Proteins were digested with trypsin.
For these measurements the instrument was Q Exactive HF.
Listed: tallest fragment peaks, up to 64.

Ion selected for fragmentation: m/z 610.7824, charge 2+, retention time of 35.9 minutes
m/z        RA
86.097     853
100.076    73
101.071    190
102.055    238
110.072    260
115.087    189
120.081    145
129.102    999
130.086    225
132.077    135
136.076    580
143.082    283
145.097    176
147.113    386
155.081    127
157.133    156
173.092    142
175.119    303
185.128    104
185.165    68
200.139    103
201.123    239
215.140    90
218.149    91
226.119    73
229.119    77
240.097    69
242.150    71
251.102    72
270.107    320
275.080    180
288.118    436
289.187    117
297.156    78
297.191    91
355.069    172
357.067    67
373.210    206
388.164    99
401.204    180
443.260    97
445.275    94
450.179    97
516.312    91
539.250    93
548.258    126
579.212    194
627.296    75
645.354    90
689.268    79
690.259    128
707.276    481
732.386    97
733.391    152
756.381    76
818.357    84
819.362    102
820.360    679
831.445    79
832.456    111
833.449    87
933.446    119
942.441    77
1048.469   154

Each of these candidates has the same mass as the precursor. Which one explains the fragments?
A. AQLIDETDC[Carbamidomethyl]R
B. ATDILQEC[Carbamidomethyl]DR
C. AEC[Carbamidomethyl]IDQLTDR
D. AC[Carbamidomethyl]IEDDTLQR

ATDILQEC[Carbamidomethyl]DR, labeled B.

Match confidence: 0.99
Fragment annotation: imm(L/I) at 86.10, y6 at 820.36, y5 at 707.28, b3 at 288.12, b3-H2O at 270.11, y1 at 175.12, imm(E) at 102.06, a4 at 373.21, y4 at 579.21, imm(Q) at 101.07, b4 at 401.20, a2 at 145.10, y8 at 1048.47, b2 at 173.09, y5-NH3 at 690.26, b2-H2O at 155.08, y7 at 933.45, y3 at 450.18, y5-H2O at 689.27